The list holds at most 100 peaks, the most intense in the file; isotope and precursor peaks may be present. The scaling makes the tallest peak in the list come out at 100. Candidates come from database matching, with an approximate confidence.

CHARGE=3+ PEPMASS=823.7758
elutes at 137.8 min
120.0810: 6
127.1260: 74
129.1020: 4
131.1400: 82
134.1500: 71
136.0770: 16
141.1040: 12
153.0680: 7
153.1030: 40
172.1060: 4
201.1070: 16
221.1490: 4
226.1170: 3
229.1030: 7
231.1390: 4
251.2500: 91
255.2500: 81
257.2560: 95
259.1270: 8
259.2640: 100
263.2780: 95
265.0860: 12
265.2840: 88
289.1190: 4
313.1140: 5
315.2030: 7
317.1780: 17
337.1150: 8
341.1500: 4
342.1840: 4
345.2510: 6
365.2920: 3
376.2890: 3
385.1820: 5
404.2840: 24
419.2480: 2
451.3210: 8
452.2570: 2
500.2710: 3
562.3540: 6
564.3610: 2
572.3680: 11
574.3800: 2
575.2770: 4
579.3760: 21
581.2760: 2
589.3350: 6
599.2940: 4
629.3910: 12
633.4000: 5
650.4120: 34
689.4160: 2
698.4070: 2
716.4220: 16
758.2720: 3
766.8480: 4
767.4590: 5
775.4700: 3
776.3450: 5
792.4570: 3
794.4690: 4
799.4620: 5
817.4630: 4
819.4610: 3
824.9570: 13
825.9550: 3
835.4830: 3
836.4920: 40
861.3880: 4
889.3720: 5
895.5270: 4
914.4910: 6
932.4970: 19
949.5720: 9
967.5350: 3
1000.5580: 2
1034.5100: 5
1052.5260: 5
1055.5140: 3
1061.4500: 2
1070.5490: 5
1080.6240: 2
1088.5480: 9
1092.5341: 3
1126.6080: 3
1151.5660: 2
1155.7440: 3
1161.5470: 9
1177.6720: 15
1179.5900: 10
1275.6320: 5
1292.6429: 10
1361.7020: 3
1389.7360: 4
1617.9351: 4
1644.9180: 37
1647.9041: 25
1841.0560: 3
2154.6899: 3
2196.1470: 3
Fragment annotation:
451.3210,y1
579.3760,y2
650.4120,y3
836.4920,y4
949.5720,y5
1080.6240,y6
1177.6720,y7
589.3350,y7++
404.2840,b1
572.3680,b3
629.3910,b4
716.4220,b5
817.4630,b6
932.4970,b7
1092.5341,b8
1292.6429,b10
562.3540,y2-NH3
633.4000,y3-NH3
819.4610,y4-NH3
698.4070,b5-H2O
799.4620,b6-H2O
914.4910,b7-H2O
1161.5470,b9-H2O
376.2890,a1
226.1170,internal-PAG
342.1840,internal-LPM
599.2940,internal-PMIWA
127.1260,reporter
131.1400,reporter
134.1500,reporter
Possible identities:
1. (+304.21)-VPAGSTDC(+57.02)SLPMIWAQK(+304.21) 0.99
PTMs: a TMTpro tag on the N-terminus, carbamidomethylation on C8 and a TMTpro tag on K17
Calculated monoisotopic mass: 2468.3053 Da
Error: +0.1 ppm
Bonds covered: 14 of 16
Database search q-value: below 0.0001
Measured neutral mass: 2468.306 Da
Stretches of unproven order: P2-A3, S9-L10

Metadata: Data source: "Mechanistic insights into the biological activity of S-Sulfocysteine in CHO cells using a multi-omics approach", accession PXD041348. The sample analysed here came from Cricetulus griseus. Recorded for this sample: run type: fraction series; strain: CHO-K1 GS; material: cells; extract: tryptic peptides, high pH reversed-phase fraction; fraction: fraction 4. Peptides were produced with trypsin as the protease. Which instrument? timsTOF Pro.